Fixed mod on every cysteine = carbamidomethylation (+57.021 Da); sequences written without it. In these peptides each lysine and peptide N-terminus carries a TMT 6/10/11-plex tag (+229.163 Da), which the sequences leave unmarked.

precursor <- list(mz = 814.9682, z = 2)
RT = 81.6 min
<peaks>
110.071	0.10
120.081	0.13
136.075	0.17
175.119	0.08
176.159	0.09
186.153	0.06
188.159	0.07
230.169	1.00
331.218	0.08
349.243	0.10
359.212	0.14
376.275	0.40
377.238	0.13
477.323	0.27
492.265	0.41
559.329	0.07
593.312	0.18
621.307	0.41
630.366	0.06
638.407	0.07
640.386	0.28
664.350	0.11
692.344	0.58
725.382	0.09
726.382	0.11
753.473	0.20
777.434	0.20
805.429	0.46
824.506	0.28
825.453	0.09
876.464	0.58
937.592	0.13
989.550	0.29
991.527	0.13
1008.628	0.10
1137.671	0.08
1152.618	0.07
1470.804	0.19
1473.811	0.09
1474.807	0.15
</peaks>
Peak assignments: 120.08 is F immonium, 136.08 is Y immonium, 230.17 is tag ion, 349.24 is a1+, 376.28 is y1+, 377.24 is b1+, 477.32 is y2+, 492.27 is b2+, 593.31 is a3+, 621.31 is b3+, 640.39 is y3+, 664.35 is a4+, 692.34 is b4+, 753.47 is y4+, 777.43 is a5+, 805.43 is b5+, 824.51 is y5+, 876.46 is b6+, 937.59 is y6+, 989.55 is b7+, 1008.63 is y7+, 1137.67 is y8+, 1152.62 is b8+
Candidate sequences:
- FDEAIALYTK - firm
Modifications: only the fixed ones
Elemental formula: C71[13C]8H123N13[15N]2O21
Error: -0.5 ppm
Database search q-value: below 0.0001
Protein match: Hsc70-interacting protein 2 (HIP-R, Q86DS1)
Precursor neutral mass: 1627.922 Da

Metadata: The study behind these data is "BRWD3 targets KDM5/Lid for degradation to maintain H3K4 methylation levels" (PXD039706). Organism of origin: Drosophila melanogaster. Sample conditions: material: embryos; time: 18-24 h after egg laying; extract: anti-HA immunoprecipitation; mixed conditions: BRWD3-HA IP and Oregon-R control IP, 3 replicates each. Enzyme: trypsin. Mass spectrometer: Orbitrap Fusion. Fragmentation method: HCD.